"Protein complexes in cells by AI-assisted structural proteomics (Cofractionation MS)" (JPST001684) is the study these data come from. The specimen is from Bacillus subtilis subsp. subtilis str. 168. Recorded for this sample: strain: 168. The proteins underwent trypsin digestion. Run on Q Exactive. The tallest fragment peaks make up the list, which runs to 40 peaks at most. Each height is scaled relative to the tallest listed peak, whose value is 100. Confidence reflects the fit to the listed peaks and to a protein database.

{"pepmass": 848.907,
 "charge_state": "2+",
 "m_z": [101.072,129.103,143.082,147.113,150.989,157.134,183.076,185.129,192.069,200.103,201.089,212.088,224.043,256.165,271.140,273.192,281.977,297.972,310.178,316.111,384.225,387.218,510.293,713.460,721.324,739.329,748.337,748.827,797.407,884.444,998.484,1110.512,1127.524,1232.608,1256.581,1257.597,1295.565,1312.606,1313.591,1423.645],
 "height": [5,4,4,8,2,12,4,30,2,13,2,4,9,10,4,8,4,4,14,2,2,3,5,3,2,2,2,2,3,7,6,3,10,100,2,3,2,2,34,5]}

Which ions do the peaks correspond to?
147.113 is y1 +K, 310.178 is y2 +Y, 510.293 is y4 +SI, 797.407 is y7 +GTQ[+0.9840], 884.444 is y8 +S, 998.484 is y9 +N, 1127.524 is y10 +E, 1256.581 is y11 +E, 1313.591 is y12 +G, 721.324 is y13(2+) +Q, 185.129 is b2 +LA, 256.165 is b3 +A, 384.225 is b4 +Q, 129.103 is y1-H2O, 1110.512 is y10-NH3, 1295.565 is y12-H2O, 1423.645 is y13-H2O, 748.337 is y14-NH3(2+), 157.134 is a2, 143.082 is int. AA, 200.103 is int. AQ, 271.140 is int. AAQ, 101.072 is immonium Q

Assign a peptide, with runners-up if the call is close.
{"LAAQGEENSGTQ[+0.9840]SIYK": "95%"}